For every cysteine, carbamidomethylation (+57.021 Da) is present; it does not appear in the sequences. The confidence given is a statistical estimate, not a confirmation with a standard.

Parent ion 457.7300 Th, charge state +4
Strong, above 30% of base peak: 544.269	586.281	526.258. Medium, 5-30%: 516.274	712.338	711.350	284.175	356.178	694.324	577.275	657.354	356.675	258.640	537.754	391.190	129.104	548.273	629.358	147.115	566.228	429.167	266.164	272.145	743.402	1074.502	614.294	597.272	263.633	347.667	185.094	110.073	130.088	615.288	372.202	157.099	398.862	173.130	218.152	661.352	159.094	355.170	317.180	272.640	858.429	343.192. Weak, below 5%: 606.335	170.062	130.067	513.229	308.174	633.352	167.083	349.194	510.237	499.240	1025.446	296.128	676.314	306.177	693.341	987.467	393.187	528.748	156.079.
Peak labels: 110.073 [Imm-H], 129.104 [y1-H2O], 130.088 [y1-NH3], 147.115 [y1], 157.099 [int. PS-CO], 159.094 [Imm-W], 167.083 [int. PS-H2O], 185.094 [int. PS], 218.152 [y2], 263.633 [b4-H2O 2+], 266.164 [int. HK], 272.640 [b4 2+], 343.192 [b2], 349.194 [y3], 372.202 [y6 2+], 391.190 [y10 3+], 429.167 [int. PSEN[+0.9840]], 510.237 [int. EN[+0.9840]HK], 516.274 [a4], 526.258 [b4-H2O], 528.748 [y9-H2O 2+], 537.754 [y9 2+], 544.269 [b4], 566.228 [int. PSEN[+0.9840]H], 577.275 [y10-H2O 2+], 586.281 [y10 2+], 606.335 [y5], 629.358 [a5], 657.354 [b5], 694.324 [int. PSEN[+0.9840]HK], 743.402 [y6], 858.429 [y7], 987.467 [y8], 1074.502 [y9]
Match: RWNSLPSEN[+0.9840]HKEMAK (confidence 99%)
PTMs: deamidation on N9; Calculated mass: 1826.8734 Da; Intensity explained: 64%; Measured neutral mass: 1826.891 Da; Stretches of unproven order: R1-W2, N3-S4, K11-E12

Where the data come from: The sample comes from Homo sapiens. Proteins were cut into peptides with trypsin. MS2 fragmentation method: HCD.